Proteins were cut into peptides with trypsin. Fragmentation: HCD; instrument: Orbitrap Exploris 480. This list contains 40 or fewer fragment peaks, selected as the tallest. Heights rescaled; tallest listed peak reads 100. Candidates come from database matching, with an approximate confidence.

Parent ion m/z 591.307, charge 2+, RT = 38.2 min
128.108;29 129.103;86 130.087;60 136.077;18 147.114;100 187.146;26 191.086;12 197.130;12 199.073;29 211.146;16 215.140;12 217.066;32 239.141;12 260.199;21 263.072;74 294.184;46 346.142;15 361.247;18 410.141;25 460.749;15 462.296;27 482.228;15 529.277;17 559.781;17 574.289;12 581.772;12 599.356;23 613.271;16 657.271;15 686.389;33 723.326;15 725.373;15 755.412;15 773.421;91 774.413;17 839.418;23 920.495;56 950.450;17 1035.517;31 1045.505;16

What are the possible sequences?
LTQNGKMDFK
Confidence: almost certain
Competing matches: n/a

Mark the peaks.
{"y1": 147.114, "y2": 294.184, "y6": 725.373, "y7": 839.418, "b2": 215.140, "y1-H2O": 129.103, "y1-NH3": 130.087, "y8-NH3": 950.450, "b2-H2O": 197.130, "a2": 187.146}
Probably co-isolated: M[Oxidation]DFSSHTTLK [z=2] - y2 260.199, b2 263.072, y3 361.247, b3 410.141, y4 462.296, y5 599.356, y6 686.389, y7 773.421, y8 920.495, y9 1035.517